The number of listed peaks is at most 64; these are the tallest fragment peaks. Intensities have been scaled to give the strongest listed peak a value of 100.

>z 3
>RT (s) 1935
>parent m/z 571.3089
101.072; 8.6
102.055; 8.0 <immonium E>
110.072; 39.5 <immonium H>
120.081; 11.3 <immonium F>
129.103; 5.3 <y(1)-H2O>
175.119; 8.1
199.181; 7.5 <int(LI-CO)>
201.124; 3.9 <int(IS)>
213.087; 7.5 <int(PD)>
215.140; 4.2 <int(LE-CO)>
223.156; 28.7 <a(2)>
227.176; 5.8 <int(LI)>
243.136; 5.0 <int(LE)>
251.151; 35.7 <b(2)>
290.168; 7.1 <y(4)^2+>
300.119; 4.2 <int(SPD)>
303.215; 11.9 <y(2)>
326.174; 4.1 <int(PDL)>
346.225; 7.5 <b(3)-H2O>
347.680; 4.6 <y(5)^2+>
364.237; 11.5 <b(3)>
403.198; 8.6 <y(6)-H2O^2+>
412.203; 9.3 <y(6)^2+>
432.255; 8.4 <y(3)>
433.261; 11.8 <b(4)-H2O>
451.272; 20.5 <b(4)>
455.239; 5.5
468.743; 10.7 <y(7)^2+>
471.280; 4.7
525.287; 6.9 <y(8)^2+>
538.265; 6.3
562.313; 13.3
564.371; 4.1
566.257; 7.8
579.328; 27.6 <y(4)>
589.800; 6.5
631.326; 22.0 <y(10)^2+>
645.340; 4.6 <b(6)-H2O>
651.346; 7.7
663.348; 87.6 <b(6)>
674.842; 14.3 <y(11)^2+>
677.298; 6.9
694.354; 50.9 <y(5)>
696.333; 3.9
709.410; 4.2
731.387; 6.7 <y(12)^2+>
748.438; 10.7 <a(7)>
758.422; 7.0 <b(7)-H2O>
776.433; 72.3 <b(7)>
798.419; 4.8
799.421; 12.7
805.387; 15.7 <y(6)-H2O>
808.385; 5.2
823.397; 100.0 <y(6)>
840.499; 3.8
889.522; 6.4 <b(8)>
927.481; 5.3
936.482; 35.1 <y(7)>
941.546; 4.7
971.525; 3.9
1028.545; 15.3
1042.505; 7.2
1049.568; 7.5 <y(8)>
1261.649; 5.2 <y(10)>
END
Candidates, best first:
1. HLISPDLLEN[Deamidated]FERK (very strong)
Modifications: deamidation on N10; Elemental formula: C77H122N20O24; Theoretical neutral mass: 1710.8941 Da; Error: +6.3 ppm; Intensity explained: 84%; From protein: Protein-arginine kinase (mcsB, A0A6N7IQW2); Residues: 93-106

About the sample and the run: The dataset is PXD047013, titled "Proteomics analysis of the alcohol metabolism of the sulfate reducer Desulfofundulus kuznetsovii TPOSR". This one is from Desulfofundulus sp. TPOSR. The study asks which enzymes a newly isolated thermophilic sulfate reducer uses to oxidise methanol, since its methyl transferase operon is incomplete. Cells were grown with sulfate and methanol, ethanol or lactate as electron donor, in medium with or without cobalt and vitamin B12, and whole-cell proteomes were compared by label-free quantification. Sample conditions: strain: TPOSR (DSM 110707); genome: GCF_011393055.1; material: cells; treatment: lactate (20 mM) as electron donor; time: mid-exponential phase. Digest: trypsin. Mass spectrometer Orbitrap Exploris 480, fragmentation HCD.